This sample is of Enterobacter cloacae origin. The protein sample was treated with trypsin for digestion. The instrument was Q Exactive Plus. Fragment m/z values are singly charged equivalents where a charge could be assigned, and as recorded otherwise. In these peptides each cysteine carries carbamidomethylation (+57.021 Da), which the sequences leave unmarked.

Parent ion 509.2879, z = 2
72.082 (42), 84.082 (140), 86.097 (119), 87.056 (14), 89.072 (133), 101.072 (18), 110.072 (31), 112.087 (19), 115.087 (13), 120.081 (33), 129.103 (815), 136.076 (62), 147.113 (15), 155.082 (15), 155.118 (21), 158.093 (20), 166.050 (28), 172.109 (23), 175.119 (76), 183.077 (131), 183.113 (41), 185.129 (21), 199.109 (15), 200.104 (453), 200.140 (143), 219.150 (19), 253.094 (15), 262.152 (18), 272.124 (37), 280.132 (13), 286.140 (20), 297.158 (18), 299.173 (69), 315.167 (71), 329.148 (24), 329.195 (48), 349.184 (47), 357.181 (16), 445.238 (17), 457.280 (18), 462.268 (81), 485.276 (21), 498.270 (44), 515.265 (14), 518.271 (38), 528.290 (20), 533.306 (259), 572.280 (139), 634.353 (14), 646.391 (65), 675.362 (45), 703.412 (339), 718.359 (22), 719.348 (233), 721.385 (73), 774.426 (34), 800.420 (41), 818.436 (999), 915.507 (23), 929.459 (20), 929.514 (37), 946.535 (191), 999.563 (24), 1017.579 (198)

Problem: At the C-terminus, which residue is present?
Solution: R (arginine).

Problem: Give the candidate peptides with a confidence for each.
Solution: AKDGLALSSR, high

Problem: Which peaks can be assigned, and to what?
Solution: immonium K-NH3 at 84.082; immonium L/I at 86.097; immonium R-NH3 at 112.087; y1-NH3 at 158.093; y1 at 175.119; b2-NH3 at 183.113; internal-LA at 185.129; b2 at 200.140; y2 at 262.152; internal-DGL at 286.140; b3-H2O at 297.158; b3 at 315.167; y3 at 349.184; internal-DGLA at 357.181; y4-NH3 at 445.238; a5 at 457.280; y4 at 462.268; b5 at 485.276; y5 at 533.306; y6 at 646.391; y7 at 703.412; y8 at 818.436; y9-NH3 at 929.514; y9 at 946.535

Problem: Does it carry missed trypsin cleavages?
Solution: Count: 1. Location: after K2.

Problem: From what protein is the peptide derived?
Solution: Pantothenate synthetase (panC, A0AB37VJW8), residues 180 to 189.

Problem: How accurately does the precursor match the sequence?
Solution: Taking 509.2880 as the calculated m/z, the error equals -0.2 ppm.

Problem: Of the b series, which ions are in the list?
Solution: b2, b3 and b5.